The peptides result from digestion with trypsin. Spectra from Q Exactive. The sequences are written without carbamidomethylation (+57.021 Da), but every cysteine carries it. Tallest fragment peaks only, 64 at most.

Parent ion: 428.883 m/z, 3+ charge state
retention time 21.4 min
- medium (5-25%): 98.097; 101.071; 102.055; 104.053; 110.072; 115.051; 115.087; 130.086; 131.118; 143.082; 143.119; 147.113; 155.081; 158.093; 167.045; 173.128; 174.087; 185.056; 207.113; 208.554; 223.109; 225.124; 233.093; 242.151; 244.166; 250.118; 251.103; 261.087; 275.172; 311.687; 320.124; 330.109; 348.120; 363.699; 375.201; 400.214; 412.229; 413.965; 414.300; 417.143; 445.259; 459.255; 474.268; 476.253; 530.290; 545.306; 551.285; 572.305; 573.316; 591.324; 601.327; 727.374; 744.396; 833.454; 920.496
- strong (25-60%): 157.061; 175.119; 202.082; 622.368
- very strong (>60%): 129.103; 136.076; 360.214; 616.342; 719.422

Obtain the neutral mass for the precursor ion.
Applying (m/z − 1.00728) × 3 yields 1283.627 Da.

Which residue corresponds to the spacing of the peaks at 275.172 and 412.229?
The difference is 137.057, which corresponds to histidine (H), residue mass 137.059.

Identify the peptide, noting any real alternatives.
SNYSNPPIHGAK
Chance of being right: 99%

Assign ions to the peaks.
147.11: y1
275.17: y3
412.23: y4
622.37: y6
311.69: y6 2+
719.42: y7
360.21: y7 2+
920.50: y9
202.08: b2
129.10: y1-H2O
130.09: y1-NH3
185.06: b2-NH3
348.12: b3-NH3
174.09: a2
223.11: int YS-CO
233.09: int YS-H2O
251.10: int YS
445.26: int PPIH
573.32: int PPIHGA
110.07: imm(H)
136.08: imm(Y)
Likely co-fragmented peptide: VTKGDALAAGSAPK/3 at m/z 429.24, with y2 244.17, y5 459.26, y6 530.29, b6 572.31, y7 601.33